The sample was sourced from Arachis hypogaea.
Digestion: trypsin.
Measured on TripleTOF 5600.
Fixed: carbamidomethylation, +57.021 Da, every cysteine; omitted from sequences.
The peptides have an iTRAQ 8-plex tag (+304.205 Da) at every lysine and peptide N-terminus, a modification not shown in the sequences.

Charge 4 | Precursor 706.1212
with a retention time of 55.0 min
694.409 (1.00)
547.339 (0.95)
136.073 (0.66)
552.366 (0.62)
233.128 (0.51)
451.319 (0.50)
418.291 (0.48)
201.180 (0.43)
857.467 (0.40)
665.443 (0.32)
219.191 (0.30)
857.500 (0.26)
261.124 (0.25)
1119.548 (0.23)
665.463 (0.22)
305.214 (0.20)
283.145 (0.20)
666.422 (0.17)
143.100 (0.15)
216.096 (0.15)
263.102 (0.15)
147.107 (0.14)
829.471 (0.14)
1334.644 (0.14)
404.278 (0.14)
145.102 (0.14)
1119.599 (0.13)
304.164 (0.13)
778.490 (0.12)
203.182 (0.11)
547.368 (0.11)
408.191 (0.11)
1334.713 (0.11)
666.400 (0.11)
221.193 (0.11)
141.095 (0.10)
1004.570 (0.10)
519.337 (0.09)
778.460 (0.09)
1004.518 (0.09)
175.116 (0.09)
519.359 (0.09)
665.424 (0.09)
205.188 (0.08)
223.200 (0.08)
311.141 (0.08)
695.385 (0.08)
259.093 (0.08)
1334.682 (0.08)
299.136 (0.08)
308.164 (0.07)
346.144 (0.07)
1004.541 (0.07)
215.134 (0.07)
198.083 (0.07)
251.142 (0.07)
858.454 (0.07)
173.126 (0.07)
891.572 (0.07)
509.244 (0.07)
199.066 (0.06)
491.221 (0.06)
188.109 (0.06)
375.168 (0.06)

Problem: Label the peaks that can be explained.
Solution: 451.319 (y1 +K); 552.366 (y2 +T); 665.443 (y3 +L); 418.291 (b1 +L); 547.339 (b2 +E); 694.409 (b3 +F); 857.467 (b4 +Y); 1004.541 (b5 +F); 1119.548 (b6 +D); 1334.644 (b8 +TN); 519.337 (a2); 666.422 (a3); 829.471 (a4); 216.096 (internal-TN); 233.128 (internal-PY-CO); 261.124 (internal-PY); 263.102 (internal-FD); 375.168 (internal-NPY); 408.191 (internal-PYF); 136.073 (imm(Y)); 305.214 (cleaved tag)

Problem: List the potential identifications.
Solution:
* LEFYFDTNPYFTNTVLTK | secure, 99%